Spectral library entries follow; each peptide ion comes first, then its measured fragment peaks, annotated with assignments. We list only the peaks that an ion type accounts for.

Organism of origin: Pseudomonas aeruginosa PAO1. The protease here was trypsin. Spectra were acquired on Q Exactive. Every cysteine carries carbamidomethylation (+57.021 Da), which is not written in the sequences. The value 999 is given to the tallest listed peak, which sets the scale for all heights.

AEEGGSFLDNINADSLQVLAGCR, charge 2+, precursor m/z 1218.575
175.12 76 y1
201.09 45 b2
392.17 392 y3
463.21 466 y4
576.29 339 y5
675.36 236 y6
678.27 64 b7
803.43 140 y7
1003.54 409 y9
1118.56 383 y10
1133.51 69 b11
1189.60 274 y11
1303.64 999 y12
1416.73 242 y13
1530.74 347 y14
1645.78 549 y15
1758.88 344 y16
Confidence: 99%

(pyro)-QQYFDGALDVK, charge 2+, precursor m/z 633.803
173.05 67 int DG
185.13 20 int AL
212.10 252 a2
222.09 75 b2-H2O
223.07 32 b2-NH3
228.17 31 y2-H2O
229.12 62 int LD
235.11 31 int FD-CO
240.10 918 b2
242.15 70 int GAL
244.09 263 int DGA
246.18 718 y2
263.10 92 int FD
283.14 417 int YF-CO
300.15 91 int ALD
311.14 81 int YF
320.12 159 int FDG
343.20 27 y3-H2O
357.18 248 int DGAL
361.21 385 y3
375.16 282 a3
386.13 55 b3-NH3
391.16 65 int FDGA
403.16 638 b3
426.16 205 int YFD
474.29 238 y4
483.18 25 int YFDG
545.33 91 y5
550.23 71 b4
602.35 759 y6
665.26 19 b5
699.36 74 y7-H2O
717.37 999 y7
722.28 23 b6
846.43 76 y8-H2O
864.44 550 y8
1027.50 127 y9
Confidence: 99%

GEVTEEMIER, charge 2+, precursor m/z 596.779
159.08 356 a2
173.13 61 int VT-CO
175.12 254 y1
183.11 70 int VT-H2O
187.07 574 b2
201.12 115 int VT
231.10 66 int TE
286.14 94 b3
304.16 94 y2
417.25 95 y3
548.29 300 y4
677.33 426 y5
806.36 572 y6
907.42 999 y7
1006.49 266 y8
Confidence: 99%